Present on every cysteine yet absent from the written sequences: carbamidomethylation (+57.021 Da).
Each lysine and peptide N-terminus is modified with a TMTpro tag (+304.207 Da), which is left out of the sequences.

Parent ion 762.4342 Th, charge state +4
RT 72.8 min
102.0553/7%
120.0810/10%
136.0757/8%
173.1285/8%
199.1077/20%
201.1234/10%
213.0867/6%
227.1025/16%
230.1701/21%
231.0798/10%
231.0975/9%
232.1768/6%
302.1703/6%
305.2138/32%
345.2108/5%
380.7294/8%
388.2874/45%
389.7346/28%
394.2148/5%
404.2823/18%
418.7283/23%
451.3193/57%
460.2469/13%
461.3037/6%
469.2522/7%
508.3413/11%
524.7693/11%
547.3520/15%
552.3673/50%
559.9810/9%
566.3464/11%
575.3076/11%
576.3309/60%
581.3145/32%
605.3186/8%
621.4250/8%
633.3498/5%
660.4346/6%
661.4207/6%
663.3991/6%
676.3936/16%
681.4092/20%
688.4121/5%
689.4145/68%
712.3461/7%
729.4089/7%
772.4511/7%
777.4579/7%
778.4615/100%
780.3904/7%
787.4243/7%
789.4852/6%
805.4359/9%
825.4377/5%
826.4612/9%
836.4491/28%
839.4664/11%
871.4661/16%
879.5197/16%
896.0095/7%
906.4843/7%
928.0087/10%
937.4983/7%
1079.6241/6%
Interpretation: VGDIM(+15.99)TEENKLITVTPETK (prob. 99%)
Chemical formula: C115[13C]21H231N25[15N]6O43S
Calculated mass: 3045.7089 Da
Error: -0.4 ppm
Measured neutral mass: 3045.708 Da
Fragment matches: {"imm. E": 102.0553, "internal TV-CO": 173.1285, "internal TP": 199.1077, "internal TV": 201.1234, "internal TE-H2O": 213.0867, "internal PE": 227.1025, "internal TE": 231.0975, "internal TVT": 302.1703, "whole tag": 305.2138, "y4-H2O^2": 380.7294, "y4^2": 389.7346, "b1": 404.2823, "y1": 451.3193, "b2": 461.3037, "internal NK": 547.3520, "y2": 552.3673, "b3": 576.3309, "internal NKL": 660.4346, "a4": 661.4207, "y3-H2O": 663.3991, "internal ENK": 676.3936, "y3": 681.4092, "b4": 689.4145, "b5-CH4SO": 772.4511, "y4": 778.4615, "internal EENK": 805.4359, "b5": 836.4491, "b10^2": 871.4661, "b11^2": 928.0087, "b6": 937.4983, "y7": 1079.6241}

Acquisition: Species sampled: Arabidopsis thaliana. Conditions of this sample: material: seedlings; medium: MS solid medium. The peptides come from proteins digested with trypsin. The spectra come from Q Exactive HF, and fragmentation was by HCD.